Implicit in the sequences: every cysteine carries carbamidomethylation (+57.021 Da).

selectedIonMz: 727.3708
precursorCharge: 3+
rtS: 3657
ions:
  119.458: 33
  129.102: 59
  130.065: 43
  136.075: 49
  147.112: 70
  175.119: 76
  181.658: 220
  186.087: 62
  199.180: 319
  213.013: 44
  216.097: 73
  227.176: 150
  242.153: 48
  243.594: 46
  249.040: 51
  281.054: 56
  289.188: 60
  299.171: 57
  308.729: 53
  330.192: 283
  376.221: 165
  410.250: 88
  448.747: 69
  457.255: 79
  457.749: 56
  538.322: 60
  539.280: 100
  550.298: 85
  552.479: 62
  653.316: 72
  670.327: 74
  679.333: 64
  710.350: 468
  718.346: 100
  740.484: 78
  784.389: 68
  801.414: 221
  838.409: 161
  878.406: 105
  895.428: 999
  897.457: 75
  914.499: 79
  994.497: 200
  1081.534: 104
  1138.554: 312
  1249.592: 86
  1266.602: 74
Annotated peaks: [(129.10, "y1-H2O"), (136.08, "imm. Y"), (147.11, "y1"), (186.09, "internal QG"), (199.18, "a2"), (216.10, "internal NT"), (227.18, "b2"), (242.15, "internal LQ"), (289.19, "y3"), (299.17, "internal GLQ"), (376.22, "y4"), (539.28, "y5"), (710.35, "y7"), (784.39, "b9-NH3"), (801.41, "b9"), (838.41, "y8"), (878.41, "y9-NH3"), (895.43, "y9"), (914.50, "b10"), (994.50, "y10"), (1081.53, "y11"), (1138.55, "y12"), (1249.59, "y13-NH3"), (1266.60, "y13")]
Best candidate: IINTSSGAGLQGSVGQGNYSAAK
Estimated probability: 99%
Other candidates: none found
Modifications: none | Formula: C91H150N28O34 | Precursor mass error: +1.7 ppm | Share of listed intensity explained: 69%

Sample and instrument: The sample under study is from Mycobacterium tuberculosis H37Rv. Enzymatic digestion was performed using trypsin. Instrument of acquisition: Orbitrap Eclipse.